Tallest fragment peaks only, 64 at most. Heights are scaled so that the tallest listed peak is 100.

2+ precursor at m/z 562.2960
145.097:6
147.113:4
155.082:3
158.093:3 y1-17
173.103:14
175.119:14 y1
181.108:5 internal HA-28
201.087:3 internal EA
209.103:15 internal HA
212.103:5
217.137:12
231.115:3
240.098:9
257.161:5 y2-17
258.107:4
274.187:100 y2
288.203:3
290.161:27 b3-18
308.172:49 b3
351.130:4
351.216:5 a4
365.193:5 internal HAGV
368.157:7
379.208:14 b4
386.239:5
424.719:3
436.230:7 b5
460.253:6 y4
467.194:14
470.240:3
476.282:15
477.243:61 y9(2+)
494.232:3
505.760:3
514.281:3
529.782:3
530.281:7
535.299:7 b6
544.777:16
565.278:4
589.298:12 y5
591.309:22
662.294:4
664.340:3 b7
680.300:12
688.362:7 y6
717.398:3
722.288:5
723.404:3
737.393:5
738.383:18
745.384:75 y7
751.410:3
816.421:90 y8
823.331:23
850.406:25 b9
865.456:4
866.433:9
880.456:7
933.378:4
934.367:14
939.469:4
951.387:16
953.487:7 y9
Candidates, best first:
* GLHAGVEADVR (99%)
PTMs: none
Molecular formula: C47H78N16O16
Monoisotopic mass: 1122.5782 Da
Backbone bonds with an ion: 8 of 10
Order not fixed by the main ion series: G1-L2, A8-D9

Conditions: Organism of origin: Arabidopsis thaliana. Sample details: material: cell suspension culture; extract: GSrhino affinity purification, on-bead digest. Protein digestion was performed with trypsin. The spectra were recorded on Q Exactive.